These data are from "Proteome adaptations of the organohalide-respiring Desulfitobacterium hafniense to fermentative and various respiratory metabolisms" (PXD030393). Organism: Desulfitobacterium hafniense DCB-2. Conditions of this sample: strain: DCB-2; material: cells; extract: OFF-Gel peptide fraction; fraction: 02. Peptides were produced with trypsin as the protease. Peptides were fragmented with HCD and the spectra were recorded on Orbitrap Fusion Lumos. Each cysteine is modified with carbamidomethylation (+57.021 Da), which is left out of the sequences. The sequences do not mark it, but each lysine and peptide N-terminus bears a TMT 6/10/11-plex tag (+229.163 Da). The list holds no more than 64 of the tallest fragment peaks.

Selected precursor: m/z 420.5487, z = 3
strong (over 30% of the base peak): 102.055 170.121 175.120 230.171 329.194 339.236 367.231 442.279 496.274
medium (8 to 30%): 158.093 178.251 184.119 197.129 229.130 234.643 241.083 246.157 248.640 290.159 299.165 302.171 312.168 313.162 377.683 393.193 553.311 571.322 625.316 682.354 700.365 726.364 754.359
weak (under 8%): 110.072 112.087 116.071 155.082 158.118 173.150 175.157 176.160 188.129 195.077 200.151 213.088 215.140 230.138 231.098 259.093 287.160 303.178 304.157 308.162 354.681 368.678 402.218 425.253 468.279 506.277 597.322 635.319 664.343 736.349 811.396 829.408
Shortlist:
* HQ(deam)EEIM(ox)AR - confident, 99%
Molecular formula: C49[13C]4H87N14[15N]O18S
Calculated monoisotopic mass: 1258.6179 Da
Precursor error: +5.1 ppm
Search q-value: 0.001
From protein: 3-dehydroquinate synthase (aroB, B8FQ90)
Taxon: Desulfitobacterium hafniense
Residues the ladder does not order: none
Peak identities: immonium E at 102.06, immonium H at 110.07, immonium R-NH3 at 112.09, y1-NH3 at 158.09, y1 at 175.12, b1²⁺ at 184.12, y2-NH3 at 229.13, whole tag at 230.17, internal Q(deam)E-CO at 231.10, internal Q(deam)E-H2O at 241.08, y2 at 246.16, b2²⁺ at 248.64, internal Q(deam)E at 259.09, b3-H2O²⁺ at 304.16, b3²⁺ at 313.16, y3-CH4SO at 329.19, a1 at 339.24, b1 at 367.23, b4-H2O²⁺ at 368.68, b4²⁺ at 377.68, y3 at 393.19, y4-CH4SO at 442.28, a2 at 468.28, b2 at 496.27, y4 at 506.28, y5-CH4SO at 571.32, a3 at 597.32, b3 at 625.32, y5 at 635.32, y6-CH4SO at 700.37, a4 at 726.36, b4-H2O at 736.35, b4 at 754.36, y7-CH4SO at 829.41